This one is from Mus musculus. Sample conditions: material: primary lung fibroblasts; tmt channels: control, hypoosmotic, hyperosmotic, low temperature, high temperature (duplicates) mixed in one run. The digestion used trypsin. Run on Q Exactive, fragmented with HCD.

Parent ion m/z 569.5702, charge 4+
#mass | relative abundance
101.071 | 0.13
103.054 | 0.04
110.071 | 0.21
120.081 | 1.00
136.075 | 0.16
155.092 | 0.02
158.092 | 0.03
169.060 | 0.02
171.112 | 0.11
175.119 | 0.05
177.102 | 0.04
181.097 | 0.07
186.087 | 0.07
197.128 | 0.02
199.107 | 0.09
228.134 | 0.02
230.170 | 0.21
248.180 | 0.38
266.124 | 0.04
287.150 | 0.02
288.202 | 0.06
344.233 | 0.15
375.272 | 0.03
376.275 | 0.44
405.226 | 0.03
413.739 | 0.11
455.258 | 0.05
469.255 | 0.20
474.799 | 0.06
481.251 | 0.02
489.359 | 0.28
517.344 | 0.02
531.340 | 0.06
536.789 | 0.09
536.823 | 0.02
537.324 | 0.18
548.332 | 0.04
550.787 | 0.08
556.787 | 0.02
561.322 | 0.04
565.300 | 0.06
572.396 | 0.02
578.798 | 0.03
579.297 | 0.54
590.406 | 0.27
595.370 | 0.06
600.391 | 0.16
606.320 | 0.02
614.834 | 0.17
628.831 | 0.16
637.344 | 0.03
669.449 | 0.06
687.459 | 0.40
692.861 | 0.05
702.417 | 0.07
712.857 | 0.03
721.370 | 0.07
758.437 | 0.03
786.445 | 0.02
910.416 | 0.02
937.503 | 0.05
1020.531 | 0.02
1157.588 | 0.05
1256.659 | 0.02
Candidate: [+229.1629]-HQSLGGQYGVQGFPTIK[+229.1629]
How sure: 0.99
Cleavages seen: 11 of 16
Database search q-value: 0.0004
Order taken from the database: H1-G6
Fragment annotation:
Imm-F: 120.081
b9^2+: 579.297
y1: 376.275
y4: 687.459
y2: 489.359
y3: 590.406
Imm-H: 110.071
tag ion: 230.170
b7^2+: 469.255
b10^2+: 628.831
Imm-Y: 136.075
y4^2+: 344.233
Imm-Q: 101.071
int. LG: 171.112
int. PT: 199.107
b8^2+: 550.787
int. PT-18: 181.097
b12^2+: 721.370
int. GQ: 186.087
y4-18: 669.449
b11^2+: 692.861
b7: 937.503
b9: 1157.588
int. GQ-28: 158.092
b6^2+: 405.226
b12-17^2+: 712.857
y3-18: 572.396
b10: 1256.659
int. VQ: 228.134